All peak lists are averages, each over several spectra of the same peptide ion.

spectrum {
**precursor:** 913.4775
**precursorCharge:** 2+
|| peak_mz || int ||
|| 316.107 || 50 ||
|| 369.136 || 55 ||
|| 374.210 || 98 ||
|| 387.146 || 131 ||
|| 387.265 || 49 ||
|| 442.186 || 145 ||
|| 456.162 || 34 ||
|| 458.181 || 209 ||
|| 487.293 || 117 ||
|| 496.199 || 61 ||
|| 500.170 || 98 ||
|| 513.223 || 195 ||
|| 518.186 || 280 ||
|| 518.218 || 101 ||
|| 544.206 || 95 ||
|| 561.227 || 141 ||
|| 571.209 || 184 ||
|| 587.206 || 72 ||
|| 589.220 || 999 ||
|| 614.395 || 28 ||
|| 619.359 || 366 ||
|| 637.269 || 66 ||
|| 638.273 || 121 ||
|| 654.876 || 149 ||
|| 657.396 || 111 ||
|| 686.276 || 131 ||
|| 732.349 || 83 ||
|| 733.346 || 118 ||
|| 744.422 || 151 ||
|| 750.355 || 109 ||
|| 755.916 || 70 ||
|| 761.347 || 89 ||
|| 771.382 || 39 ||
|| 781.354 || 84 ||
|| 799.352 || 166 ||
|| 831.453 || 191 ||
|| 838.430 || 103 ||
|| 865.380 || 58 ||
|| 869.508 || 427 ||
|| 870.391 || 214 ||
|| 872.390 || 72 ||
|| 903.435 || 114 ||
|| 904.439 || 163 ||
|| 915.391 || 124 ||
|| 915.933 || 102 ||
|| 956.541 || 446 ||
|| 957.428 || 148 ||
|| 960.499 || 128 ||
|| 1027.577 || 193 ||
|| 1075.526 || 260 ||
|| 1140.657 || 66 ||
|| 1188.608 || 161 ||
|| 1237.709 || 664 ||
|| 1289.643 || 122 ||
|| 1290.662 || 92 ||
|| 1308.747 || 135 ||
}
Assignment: GEEAMAPIASPTGGAVLVR
Confidence: 99%
Chemical formula: C78H132N22O26S
Backbone bonds with an ion: 10 of 18
What each peak is:
y3 387.265
y6 614.395
y9 869.508
y10 956.541
y11 1027.577
y12 1140.657
y13 1237.709
y13++ 619.359
y14 1308.747
y14++ 654.876
y16++ 755.916
b3 316.107
b4 387.146
b5 518.186
b6 589.220
b7 686.276
b8 799.352
b9 870.391
b10 957.428
b4-H2O 369.136
b5-H2O 500.170
b6-H2O 571.209
a6 561.227

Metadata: The sample was obtained from Zea mays. The method of fragmentation was CID.